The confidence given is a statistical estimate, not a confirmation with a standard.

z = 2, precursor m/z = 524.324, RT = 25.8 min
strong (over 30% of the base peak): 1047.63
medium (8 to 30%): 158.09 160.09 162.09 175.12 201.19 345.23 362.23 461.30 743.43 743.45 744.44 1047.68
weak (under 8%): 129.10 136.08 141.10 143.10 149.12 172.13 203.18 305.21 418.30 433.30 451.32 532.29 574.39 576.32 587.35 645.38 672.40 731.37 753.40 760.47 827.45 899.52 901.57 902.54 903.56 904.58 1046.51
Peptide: [+304.2054]-GVLEGIR, 0.95
Molecular formula: C39[13C]7H82N13[15N]O13
Bonds covered: 6 of 6
Order taken from the database: none
Explained peaks:
* 175.12 = y(1)
* 345.23 = y(3)
* 587.35 = y(5)
* 362.23 = b(1)
* 461.30 = b(2)
* 574.39 = b(3)
* 760.47 = b(5)
* 158.09 = y(1)-NH3
* 433.30 = a(2)
* 305.21 = intact tag

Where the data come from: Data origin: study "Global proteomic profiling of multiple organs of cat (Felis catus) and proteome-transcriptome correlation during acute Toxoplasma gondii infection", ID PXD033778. The material is from Felis catus. Conditions of this sample: time: 7 days post-infection. Protein digestion was performed with trypsin. Acquired on TripleTOF 5600.